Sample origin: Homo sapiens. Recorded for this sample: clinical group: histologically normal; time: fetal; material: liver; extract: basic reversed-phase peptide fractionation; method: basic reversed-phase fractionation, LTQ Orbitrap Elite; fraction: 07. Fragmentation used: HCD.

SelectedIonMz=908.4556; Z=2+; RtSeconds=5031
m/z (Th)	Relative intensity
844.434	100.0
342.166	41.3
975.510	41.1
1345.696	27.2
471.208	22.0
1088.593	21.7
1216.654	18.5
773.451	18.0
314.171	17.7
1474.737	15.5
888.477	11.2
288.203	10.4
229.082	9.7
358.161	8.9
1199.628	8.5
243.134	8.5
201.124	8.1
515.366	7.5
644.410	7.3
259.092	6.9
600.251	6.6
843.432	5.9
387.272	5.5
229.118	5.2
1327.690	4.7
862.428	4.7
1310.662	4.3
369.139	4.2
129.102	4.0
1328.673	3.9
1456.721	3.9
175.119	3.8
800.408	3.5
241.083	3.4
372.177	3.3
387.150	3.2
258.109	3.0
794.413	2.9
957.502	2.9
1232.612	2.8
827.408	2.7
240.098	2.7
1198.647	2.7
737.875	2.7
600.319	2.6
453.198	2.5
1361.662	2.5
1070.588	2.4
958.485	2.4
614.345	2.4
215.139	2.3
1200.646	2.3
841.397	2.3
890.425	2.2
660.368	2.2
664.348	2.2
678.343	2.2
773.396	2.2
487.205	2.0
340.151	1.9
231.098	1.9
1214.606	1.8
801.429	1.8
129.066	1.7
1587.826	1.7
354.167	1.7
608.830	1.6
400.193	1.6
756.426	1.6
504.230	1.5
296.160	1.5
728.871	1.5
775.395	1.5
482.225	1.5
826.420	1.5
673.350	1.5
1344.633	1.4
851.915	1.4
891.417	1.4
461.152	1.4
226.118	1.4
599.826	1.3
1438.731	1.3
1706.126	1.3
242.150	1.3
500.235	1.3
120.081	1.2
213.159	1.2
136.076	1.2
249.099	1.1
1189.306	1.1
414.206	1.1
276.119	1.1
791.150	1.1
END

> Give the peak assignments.
- y2, 288.203
- y3, 387.272
- y4, 515.366
- y5, 644.410
- y6, 773.451
- y7, 888.477
- y8, 975.510
- y9, 1088.593
- y10, 1216.654
- y10^2, 608.830
- y11, 1345.696
- y11^2, 673.350
- y12, 1474.737
- y12^2, 737.875
- y13, 1587.826
- y13^2, 794.413
- b2, 229.082
- b3, 342.166
- b4, 471.208
- b5, 600.251
- b7, 841.397
- y6-17, 756.426
- y8-18, 957.502
- y8-17, 958.485
- y9-18, 1070.588
- y10-18, 1198.647
- y10-17, 1199.628
- y10-18^2, 599.826
- y10-17^2, 600.319
- y11-18, 1327.690
- y11-17, 1328.673
- y11-18^2, 664.348
- y12-18, 1456.721
- y12-18^2, 728.871
- b4-18, 453.198
- a3, 314.171
- int. LS, 201.124
- int. LE-28, 215.139
- int. DL, 229.118
- int. EE-28, 231.098
- int. EQ-18, 240.098
- int. EE-18, 241.083
- int. QL, 242.150
- int. LE, 243.134
- int. EQ, 258.109
- int. EE, 259.092
- int. DLE-18, 340.151
- int. LEE-18, 354.167
- int. DLE, 358.161
- int. EEQ-18, 369.139
- int. LEE, 372.177
- int. EEQ, 387.150
- int. SDEE, 461.152
- int. DLEE, 487.205
- int. LEEQ, 500.235

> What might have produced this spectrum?
(+42.01)-ADLEEQLSDEEKVRI
Probability: 99%

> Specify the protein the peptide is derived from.
F-actin-capping protein subunit alpha-2 (CAPZA2, P47755), residues 2 to 16.